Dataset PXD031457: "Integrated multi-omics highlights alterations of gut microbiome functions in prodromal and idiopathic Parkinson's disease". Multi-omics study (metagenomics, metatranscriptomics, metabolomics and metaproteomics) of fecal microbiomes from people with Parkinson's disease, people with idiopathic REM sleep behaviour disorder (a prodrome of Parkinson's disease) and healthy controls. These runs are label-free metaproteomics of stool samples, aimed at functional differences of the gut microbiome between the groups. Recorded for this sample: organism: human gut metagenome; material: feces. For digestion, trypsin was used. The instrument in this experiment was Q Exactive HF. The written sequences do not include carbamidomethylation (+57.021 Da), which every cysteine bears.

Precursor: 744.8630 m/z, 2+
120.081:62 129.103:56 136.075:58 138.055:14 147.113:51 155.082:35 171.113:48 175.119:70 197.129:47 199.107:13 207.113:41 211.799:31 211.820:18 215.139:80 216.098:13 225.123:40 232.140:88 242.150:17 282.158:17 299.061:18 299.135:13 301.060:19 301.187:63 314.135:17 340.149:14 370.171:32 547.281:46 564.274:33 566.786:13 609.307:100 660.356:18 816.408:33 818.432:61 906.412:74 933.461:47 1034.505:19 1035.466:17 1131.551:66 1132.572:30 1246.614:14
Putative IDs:
* ELDPTDGTITVDGR - firm, 99%
Formula: C61H101N17O26
Monoisotopic mass: 1487.7104 Da
Precursor error: +0.7 ppm
Bonds covered: 8 of 13
Precursor neutral mass: 1487.711 Da
Residues whose order the peaks leave open: E1-D3, G7-T8, T10-D12
Fragment matches:
120.081 62 none
129.103 56 none
136.075 58 none
138.055 14 none
147.113 51 none
155.082 35 none
171.113 48 none
175.119 70 y1
197.129 47 none
199.107 13 none
207.113 41 none
211.799 31 none
211.820 18 none
215.139 80 a2
216.098 13 none
225.123 40 b2-H2O
232.140 88 y2
242.150 17 none
282.158 17 none
299.061 18 none
299.135 13 none
301.060 19 none
301.187 63 none
314.135 17 internal DPT
340.149 14 b3-H2O
370.171 32 none
547.281 46 y5
564.274 33 none
566.786 13 none
609.307 100 none
660.356 18 y6
816.408 33 none
818.432 61 y8
906.412 74 none
933.461 47 y9
1034.505 19 y10
1035.466 17 none
1131.551 66 y11
1132.572 30 y11+i
1246.614 14 none